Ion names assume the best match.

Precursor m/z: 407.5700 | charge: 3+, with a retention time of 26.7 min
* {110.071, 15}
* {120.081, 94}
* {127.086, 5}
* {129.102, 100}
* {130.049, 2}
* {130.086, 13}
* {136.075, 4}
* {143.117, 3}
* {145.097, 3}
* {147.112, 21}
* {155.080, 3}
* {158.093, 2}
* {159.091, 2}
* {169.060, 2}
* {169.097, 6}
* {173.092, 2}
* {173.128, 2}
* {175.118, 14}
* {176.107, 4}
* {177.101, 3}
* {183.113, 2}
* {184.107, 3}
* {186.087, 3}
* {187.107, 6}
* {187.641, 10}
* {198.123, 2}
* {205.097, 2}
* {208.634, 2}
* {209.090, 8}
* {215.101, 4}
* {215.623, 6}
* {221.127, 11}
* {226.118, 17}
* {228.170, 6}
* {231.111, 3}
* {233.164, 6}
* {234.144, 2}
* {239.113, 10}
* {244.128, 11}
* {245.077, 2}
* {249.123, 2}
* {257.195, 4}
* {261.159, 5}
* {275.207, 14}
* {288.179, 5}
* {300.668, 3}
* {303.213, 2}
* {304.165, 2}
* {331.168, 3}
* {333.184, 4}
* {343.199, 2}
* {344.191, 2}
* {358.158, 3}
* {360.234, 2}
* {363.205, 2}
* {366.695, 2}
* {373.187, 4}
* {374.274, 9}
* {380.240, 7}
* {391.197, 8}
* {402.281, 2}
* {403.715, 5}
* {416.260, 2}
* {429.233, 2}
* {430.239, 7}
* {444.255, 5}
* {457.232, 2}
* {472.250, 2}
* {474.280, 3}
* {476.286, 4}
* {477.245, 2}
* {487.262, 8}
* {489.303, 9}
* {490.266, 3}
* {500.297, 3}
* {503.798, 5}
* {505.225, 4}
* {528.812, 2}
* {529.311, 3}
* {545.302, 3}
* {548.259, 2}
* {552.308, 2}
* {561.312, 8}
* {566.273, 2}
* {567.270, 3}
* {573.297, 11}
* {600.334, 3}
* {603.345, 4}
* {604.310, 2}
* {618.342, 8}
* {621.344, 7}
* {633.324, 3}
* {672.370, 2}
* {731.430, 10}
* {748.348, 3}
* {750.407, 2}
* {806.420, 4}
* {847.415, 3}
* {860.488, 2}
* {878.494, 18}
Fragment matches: 129.102 (y1-H2O), 120.081 (imm F), 147.112 (y1), 878.494 (y7), 275.207 (y2), 130.086 (y1-NH3), 731.430 (y6), 187.641 (y3 2+), 374.274 (y3), 489.303 (y4), 618.342 (y5), 391.197 (internal DKF), 561.312 (y9 2+), 187.107 (a2), 503.798 (y8 2+), 257.195 (y2-H2O), 505.225 (internal FLED), 215.101 (b2), 603.345 (b5), 358.158 (internal LED), 490.266 (b4), 847.415 (b7), 600.334 (y5-H2O), 300.668 (y5-H2O 2+), 860.488 (y7-H2O), 472.250 (b4-H2O), 552.308 (y9-H2O 2+), 343.199 (b3), 366.695 (b6 2+)
Putative IDs: {"VDKFLEDVKK": "probable"}
Formula: C56H93N13O17
Calculated mass: 1219.6812 Da
Mass error: +5.7 ppm
Backbone bonds with an ion: 9 of 9
Protein match: Alpha-1-antitrypsin (SERPINA1, P01009)
Protein positions: 151-160
Organism: Homo sapiens

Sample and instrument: Species sampled: Homo sapiens. Method used for fragmentation: HCD.